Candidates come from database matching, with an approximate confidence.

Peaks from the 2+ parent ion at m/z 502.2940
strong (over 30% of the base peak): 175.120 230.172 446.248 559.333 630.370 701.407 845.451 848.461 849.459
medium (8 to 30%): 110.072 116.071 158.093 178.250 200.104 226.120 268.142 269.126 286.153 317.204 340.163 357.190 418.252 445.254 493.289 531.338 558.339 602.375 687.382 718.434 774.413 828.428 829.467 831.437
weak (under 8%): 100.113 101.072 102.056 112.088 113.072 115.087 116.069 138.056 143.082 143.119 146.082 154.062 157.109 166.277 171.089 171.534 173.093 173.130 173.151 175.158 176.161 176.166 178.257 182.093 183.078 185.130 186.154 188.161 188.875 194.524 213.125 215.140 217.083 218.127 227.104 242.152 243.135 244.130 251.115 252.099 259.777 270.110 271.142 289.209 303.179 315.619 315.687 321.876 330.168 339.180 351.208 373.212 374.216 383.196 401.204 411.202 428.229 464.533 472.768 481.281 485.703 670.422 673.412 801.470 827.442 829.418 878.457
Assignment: [+229.1629]-SELAAQR
Confidence: 99%
Modified residues: a TMT 6/10/11-plex tag on the N-terminus
Elemental formula: C39[13C]4H75N12[15N]O14
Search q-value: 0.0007
Ion assignments:
175.120: y1
303.179: y2
374.216: y3
445.254: y4
558.339: y5
687.382: y6
317.204: b1
446.248: b2
559.333: b3
630.370: b4
701.407: b5
829.467: b6
157.109: y1-H2O
158.093: y1-NH3
286.153: y2-NH3
357.190: y3-NH3
289.209: a1
418.252: a2
531.338: a3
602.375: a4
673.412: a5
801.470: a6
493.289: precursor-H2O(2+)
115.087: int. AA-CO
143.082: int. AA
185.130: int. LA
200.104: int. AQ
215.140: int. EL-CO
243.135: int. EL
271.142: int. AAQ
101.072: imm Q
102.056: imm E
112.088: imm R-NH3
230.172: cleaved tag

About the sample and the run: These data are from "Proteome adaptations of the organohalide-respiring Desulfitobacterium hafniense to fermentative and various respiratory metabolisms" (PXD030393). organism=Desulfitobacterium hafniense DCB-2. Sample conditions: strain: DCB-2; material: cells; extract: OFF-Gel peptide fraction; fraction: 08. Digestion of the proteins employed trypsin. The fragmentation method was HCD, and the measurements were made on Orbitrap Fusion Lumos.